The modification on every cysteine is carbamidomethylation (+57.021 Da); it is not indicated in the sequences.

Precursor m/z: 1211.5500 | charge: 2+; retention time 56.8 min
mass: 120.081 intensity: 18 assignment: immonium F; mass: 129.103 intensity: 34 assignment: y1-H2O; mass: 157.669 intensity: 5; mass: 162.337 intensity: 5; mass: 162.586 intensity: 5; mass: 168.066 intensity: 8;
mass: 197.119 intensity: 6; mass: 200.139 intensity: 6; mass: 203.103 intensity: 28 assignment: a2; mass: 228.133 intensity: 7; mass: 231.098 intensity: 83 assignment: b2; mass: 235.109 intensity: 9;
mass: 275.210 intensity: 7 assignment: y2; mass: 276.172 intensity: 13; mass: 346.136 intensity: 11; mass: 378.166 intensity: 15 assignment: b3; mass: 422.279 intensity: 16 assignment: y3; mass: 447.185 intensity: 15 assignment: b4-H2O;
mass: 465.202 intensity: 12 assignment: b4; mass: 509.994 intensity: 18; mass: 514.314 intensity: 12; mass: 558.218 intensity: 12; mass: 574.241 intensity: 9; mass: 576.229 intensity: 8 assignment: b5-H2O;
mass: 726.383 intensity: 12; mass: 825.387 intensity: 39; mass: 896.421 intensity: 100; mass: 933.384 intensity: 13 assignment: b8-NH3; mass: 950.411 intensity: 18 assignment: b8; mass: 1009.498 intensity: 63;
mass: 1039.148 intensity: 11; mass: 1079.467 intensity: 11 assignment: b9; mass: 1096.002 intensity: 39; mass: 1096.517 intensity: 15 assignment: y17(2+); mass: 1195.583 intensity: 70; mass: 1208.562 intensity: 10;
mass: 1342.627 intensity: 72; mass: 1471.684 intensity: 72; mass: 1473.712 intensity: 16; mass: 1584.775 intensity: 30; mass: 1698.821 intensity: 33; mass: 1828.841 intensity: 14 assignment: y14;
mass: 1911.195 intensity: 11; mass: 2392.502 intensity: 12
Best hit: TEFSEENIEFWIACEDFKK [0.85] or TEFSEENLEFWLACEDFKK [0.05]
Chemical formula: C110H156N24O36S | Theoretical neutral mass: 2421.0835 Da | Precursor error: +0.8 ppm | Share of listed intensity explained: 30% | Bond coverage: 8 of 18 | Neutral mass: 2421.085 Da | Residues whose order the peaks leave open: T1-E2, E6-I8, F10-D16

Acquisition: The biological source of the sample is Homo sapiens. Proteins were subjected to digestion with trypsin. Precursor fragmentation: HCD.